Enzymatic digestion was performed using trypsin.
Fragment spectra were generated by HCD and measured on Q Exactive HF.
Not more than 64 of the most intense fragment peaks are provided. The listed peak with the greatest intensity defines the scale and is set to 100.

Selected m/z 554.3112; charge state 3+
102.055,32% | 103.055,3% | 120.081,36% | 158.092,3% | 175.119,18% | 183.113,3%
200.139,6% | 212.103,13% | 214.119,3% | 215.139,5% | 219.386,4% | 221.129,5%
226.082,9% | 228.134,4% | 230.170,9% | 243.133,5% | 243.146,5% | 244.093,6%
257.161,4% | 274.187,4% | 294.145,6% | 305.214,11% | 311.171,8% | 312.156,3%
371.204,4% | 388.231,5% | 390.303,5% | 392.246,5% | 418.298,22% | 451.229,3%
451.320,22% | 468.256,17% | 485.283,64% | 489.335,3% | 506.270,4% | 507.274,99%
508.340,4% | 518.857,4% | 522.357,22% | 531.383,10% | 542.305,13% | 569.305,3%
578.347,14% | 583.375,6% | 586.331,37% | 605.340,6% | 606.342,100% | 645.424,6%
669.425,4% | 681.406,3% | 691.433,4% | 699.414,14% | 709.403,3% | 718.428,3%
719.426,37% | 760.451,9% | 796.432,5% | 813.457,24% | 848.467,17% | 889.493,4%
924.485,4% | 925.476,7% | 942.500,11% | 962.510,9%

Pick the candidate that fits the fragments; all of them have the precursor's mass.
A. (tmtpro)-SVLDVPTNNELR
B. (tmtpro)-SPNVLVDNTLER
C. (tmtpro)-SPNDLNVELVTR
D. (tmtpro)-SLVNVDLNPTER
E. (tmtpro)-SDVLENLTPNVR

E, that is, (tmtpro)-SDVLENLTPNVR.

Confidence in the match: 0.99
Peak annotations: [(606.342, "b3"), (507.274, "b2"), (485.283, "y4"), (586.331, "y5"), (719.426, "b4"), (102.055, "imm(E)"), (813.457, "y7"), (175.119, "y1"), (468.256, "y4-NH3"), (848.467, "b5"), (578.347, "a3"), (699.414, "y6"), (212.103, "int. PN"), (942.500, "y8"), (305.214, "cleaved tag"), (962.510, "b6"), (226.082, "int. EN-H2O"), (311.171, "int. PNV"), (925.476, "y8-NH3"), (200.139, "int. NL-CO"), (244.093, "int. EN"), (392.246, "b1"), (215.139, "int. LT"), (388.231, "y3"), (796.432, "y7-NH3"), (243.146, "y4++"), (243.133, "int. LE"), (371.204, "y3-NH3"), (691.433, "a4"), (228.134, "int. NL"), (924.485, "y8-H2O"), (257.161, "y2-NH3"), (274.187, "y2"), (158.092, "y1-NH3"), (214.119, "int. NV"), (681.406, "y6-H2O"), (569.305, "y5-NH3")]
Another precursor seems to contribute: (tmtpro)-ILNDETFAK(tmtpro)/3 at m/z 553.66, with y1 451.320, y2 522.357, b2 531.383, b3 645.424, y3 669.425, b4 760.451, b5 889.493